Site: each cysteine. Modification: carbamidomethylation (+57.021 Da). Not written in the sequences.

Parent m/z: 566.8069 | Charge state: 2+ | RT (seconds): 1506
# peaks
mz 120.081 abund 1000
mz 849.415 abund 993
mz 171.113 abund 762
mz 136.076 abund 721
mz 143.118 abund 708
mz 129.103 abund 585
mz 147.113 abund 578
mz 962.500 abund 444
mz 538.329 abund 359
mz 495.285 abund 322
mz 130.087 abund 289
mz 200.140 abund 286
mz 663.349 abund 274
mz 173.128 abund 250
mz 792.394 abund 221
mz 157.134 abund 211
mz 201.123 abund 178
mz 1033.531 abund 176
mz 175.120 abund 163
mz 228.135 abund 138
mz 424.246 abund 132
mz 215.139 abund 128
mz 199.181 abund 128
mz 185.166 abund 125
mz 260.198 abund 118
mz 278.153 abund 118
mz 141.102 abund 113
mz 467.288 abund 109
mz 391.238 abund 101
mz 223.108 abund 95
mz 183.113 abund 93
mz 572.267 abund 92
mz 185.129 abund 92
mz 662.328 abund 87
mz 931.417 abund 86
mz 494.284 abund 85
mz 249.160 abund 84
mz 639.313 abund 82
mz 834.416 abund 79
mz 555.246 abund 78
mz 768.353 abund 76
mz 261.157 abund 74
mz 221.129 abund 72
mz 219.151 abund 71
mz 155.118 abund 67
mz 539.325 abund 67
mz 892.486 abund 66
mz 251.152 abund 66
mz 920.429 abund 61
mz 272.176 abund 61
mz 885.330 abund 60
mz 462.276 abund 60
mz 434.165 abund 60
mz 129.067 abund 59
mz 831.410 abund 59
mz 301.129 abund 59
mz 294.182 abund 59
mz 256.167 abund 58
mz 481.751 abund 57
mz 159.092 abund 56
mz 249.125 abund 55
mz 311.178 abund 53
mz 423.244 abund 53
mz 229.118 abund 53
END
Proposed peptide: VALGESNALMK
Probability correct: 99%
Mods: none
Calculated monoisotopic mass: 1131.5958 Da
Bond coverage: 9 of 10
Precursor neutral mass: 1131.599 Da
Order not shown by the fragments: S6-N7
Identified fragments:
- y1-18, 129.103
- y1-17, 130.087
- a2, 143.118
- y1, 147.113
- b2, 171.113
- y2, 278.153
- y3, 391.238
- y4, 462.276
- y9(2+), 481.751
- y6, 663.349
- y7, 792.394
- y8-18, 831.410
- y8, 849.415
- y9, 962.500
- y10, 1033.531

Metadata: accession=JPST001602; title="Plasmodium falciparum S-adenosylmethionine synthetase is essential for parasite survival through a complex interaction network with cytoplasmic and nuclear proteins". Recorded for this sample: organism: Plasmodium falciparum; strain: NF54; extract: streptavidin pull-down of biotinylated proteins; method: nanoLC-MS/MS Orbitrap Exploris 480 DDA positive mode. enzyme=trypsin. Precursors were fragmented using HCD.